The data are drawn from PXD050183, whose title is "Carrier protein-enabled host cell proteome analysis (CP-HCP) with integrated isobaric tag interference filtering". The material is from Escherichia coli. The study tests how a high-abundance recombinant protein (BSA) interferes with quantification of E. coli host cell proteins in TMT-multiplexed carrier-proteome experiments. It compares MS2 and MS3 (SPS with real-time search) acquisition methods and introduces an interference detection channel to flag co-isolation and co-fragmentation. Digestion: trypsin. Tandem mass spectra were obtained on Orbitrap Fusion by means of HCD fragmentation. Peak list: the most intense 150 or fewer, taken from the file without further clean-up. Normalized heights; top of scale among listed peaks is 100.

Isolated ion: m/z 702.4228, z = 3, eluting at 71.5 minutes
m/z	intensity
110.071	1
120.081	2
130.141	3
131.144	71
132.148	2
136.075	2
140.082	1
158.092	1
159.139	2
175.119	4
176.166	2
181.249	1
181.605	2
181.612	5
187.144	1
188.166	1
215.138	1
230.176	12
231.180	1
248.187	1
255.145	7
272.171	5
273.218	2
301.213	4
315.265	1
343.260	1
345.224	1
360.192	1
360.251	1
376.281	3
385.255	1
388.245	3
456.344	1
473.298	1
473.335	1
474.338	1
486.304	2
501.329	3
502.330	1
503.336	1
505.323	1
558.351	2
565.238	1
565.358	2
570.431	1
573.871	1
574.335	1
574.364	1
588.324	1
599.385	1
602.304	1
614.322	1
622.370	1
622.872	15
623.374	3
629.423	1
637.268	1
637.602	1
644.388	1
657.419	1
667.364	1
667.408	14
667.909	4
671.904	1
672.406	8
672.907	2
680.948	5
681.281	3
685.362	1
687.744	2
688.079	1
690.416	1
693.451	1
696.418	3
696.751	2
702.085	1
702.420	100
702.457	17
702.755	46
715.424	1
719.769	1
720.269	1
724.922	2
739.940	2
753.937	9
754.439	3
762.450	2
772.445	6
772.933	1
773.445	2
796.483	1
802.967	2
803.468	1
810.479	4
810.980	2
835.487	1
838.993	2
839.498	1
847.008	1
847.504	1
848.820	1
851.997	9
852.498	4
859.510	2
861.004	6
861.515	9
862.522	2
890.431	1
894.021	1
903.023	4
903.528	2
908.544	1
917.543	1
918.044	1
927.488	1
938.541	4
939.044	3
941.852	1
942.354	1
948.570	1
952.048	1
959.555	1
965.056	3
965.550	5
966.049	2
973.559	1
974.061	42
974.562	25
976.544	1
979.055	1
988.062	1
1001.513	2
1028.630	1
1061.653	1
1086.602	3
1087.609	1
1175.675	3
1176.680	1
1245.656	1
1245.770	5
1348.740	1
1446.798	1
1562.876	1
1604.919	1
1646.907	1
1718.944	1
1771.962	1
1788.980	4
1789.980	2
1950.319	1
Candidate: [TMT6plex]-ASLGVDK[TMT6plex]DVYLTIPR 0.99
Modified residues: a TMT 6/10/11-plex tag on the N-terminus and a TMT 6/10/11-plex tag on K7; Molecular formula: C90[13C]8H163N21[15N]2O27; Calculated mass: 2104.2298 Da; Mass error: +8.0 ppm; Backbone bonds with an ion: 14 of 14; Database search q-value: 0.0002; Protein: D-alanyl-D-alanine carboxypeptidase DacA (dacA, P0AEB4); Residues: 317-331; Organism: Escherichia coli
Identified fragments:
tag reporter: 130.141
tag reporter: 131.144
tag reporter isotope: 132.148
Y immonium: 136.075
y1-NH3: 158.092
y1: 175.119
internal-LT-CO: 187.144
internal-LT: 215.138
y2-NH3: 255.145
y2: 272.171
a1: 273.218
b1: 301.213
a2: 360.251
y3: 385.255
b2: 388.245
internal-DK[TMT6plex]: 473.298
a3: 473.335
a3 isotope: 474.338
y4: 486.304
b3: 501.329
b3 isotope: 502.330
b4: 558.351
b7^2: 565.358
internal-DK[TMT6plex]D: 588.324
y5: 599.385
b8^2: 622.872
b8^2 isotope: 623.374
a5: 629.423
b5: 657.419
y9^2: 667.408
y9^2 isotope: 667.909
b9^2: 672.406
b9^2 isotope: 672.907
precursor-H2O^3: 696.418
precursor-H2O^3 isotope: 696.751
precursor^3: 702.420
precursor^3 isotope: 702.755
y10^2: 724.922
b10^2: 753.937
b10^2 isotope: 754.439
y6: 762.450
b6: 772.445
b6 isotope: 773.445
y12^2: 802.967
y12^2 isotope: 803.468
b11^2: 810.479
b11^2 isotope: 810.980
b12-H2O^2: 851.997
b12-H2O^2 isotope: 852.498
y13^2: 859.510
b12^2: 861.004
y7: 861.515
y7 isotope: 862.522
y14-H2O^2: 894.021
y14^2: 903.023
y14^2 isotope: 903.528
b13-H2O^2: 908.544
b13^2: 917.543
b13^2 isotope: 918.044
y8: 976.544
y12: 1604.919